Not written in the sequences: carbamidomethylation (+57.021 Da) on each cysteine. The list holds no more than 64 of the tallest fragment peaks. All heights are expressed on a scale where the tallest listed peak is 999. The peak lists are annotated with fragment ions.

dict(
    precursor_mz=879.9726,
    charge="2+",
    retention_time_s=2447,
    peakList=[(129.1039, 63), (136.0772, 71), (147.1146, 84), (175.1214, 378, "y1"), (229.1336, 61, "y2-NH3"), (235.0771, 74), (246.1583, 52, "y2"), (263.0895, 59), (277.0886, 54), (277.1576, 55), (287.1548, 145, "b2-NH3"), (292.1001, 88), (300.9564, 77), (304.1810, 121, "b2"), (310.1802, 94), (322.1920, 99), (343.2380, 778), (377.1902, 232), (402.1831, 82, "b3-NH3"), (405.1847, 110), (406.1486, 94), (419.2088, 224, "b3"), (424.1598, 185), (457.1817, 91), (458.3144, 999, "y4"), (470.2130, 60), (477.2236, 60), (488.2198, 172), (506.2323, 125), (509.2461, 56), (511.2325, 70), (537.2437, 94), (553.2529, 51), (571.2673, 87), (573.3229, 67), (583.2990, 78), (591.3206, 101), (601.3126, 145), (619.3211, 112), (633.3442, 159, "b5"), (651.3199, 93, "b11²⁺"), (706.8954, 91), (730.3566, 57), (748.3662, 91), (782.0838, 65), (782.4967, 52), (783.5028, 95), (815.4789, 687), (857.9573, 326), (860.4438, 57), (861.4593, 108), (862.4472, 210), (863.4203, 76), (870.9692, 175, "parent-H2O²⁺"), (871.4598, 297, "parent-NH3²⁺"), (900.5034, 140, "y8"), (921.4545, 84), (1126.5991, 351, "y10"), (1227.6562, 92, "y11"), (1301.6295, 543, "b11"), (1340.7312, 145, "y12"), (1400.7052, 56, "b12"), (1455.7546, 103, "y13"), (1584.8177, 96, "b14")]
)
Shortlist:
1. FRDLTPEQQADVIAR [confident, 99%]
Modifications: none
Formula: C76H123N23O25
Calculated mass: 1757.9060 Da
Share of listed intensity explained: 44%
Bonds covered: 9 of 14
Observed mass: 1757.931 Da
Residues the ladder does not order: F1-R2, P6-E7, Q8-D11

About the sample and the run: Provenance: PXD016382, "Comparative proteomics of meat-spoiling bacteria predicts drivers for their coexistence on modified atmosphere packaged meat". Sample conditions: material: bacterial cells; medium: meat simulation medium; time: exponential growth phase. For digestion, trypsin was used. Instrument used: Q Exactive HF-X. Fragmentation used: HCD.